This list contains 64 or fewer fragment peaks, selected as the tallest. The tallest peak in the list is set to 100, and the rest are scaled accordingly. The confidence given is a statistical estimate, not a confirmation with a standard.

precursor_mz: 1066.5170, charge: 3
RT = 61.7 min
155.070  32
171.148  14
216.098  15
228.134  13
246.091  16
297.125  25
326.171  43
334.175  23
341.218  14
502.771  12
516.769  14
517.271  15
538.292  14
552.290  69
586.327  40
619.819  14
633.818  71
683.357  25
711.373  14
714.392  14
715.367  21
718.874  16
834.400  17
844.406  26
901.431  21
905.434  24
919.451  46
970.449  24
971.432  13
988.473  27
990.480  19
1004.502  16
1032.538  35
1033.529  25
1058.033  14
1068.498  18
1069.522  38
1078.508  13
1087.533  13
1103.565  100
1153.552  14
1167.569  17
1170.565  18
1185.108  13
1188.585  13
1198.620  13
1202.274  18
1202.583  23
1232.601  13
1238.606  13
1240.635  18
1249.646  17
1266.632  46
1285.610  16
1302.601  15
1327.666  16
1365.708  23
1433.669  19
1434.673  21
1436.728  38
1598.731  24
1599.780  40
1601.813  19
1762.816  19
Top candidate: VVGEKDQYIAYVAYPLDLFEEGSVTNMF (prob. 90%)
Mods: none; Formula: C148H217N31O46S; Theoretical neutral mass: 3196.5315 Da; Precursor mass error: -0.7 ppm; Neutral mass: 3196.529 Da; Peptide ends: one end was not made by the enzyme; Order not fixed by the main ion series: V1-Y8, P15-N26, M27-F28
Assignments:
b10: 1103.565
b11²⁺: 633.818
b10²⁺: 552.290
b8: 919.451
b11: 1266.632
int PLD: 326.171
b14: 1599.780
b13: 1436.728
b9: 1032.538
b12²⁺: 683.357
y2: 297.125
y14: 1598.731
b12: 1365.708
int AYV: 334.175
b8-H2O: 901.431
int PLDLFE: 715.367
int NM: 246.091
b23-NH3²⁺: 1285.610
b13²⁺: 718.874
b9²⁺ isotope: 517.271
int TN: 216.098
b9²⁺: 516.769
a2: 171.148

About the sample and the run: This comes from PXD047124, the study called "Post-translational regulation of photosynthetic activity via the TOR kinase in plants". The sample under study is from Nicotiana benthamiana. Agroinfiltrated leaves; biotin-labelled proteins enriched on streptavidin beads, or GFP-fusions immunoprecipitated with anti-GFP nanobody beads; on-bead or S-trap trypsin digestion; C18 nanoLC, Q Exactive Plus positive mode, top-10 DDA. Conditions of this sample: material: leaf; treatment: vehicle (DMSO). Peptides were generated by digestion with trypsin. Fragmented by HCD.